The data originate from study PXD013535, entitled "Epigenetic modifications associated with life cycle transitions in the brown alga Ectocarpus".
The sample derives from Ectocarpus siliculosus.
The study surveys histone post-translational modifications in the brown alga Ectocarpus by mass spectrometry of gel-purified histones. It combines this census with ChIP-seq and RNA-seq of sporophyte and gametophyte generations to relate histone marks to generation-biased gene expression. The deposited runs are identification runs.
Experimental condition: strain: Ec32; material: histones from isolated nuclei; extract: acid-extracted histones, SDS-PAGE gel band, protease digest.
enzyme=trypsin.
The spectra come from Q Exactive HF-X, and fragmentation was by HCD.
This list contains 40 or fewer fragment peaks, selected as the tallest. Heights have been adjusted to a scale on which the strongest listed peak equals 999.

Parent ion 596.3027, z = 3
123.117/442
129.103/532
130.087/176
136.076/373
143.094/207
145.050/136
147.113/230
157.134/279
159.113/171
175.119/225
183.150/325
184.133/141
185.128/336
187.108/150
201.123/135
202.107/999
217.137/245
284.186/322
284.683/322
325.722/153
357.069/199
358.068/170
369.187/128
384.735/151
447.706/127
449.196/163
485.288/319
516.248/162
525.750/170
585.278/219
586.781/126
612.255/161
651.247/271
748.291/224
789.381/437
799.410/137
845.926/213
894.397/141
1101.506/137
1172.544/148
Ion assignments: y1-H2O 129.10 | b2 185.13 | a2 157.13 | y1 147.11 | y1-NH3 130.09 | y10 1172.54 | y9 1101.51 | y6 799.41 | y10^2+ 586.78
Peptide candidates:
#1 LAMISVAAC[Carbamidomethyl]ASEHWIK (90%)
Elemental formula: C79H127N21O22S2 | Calculated mass: 1785.8906 Da | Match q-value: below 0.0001 | Protein: Light harvesting complex protein (LHCP8, D7G0D5) | Measured neutral mass: 1785.886 Da | Residues the ladder does not order: L1-A2, M3-V6, A8-A10, S11-I15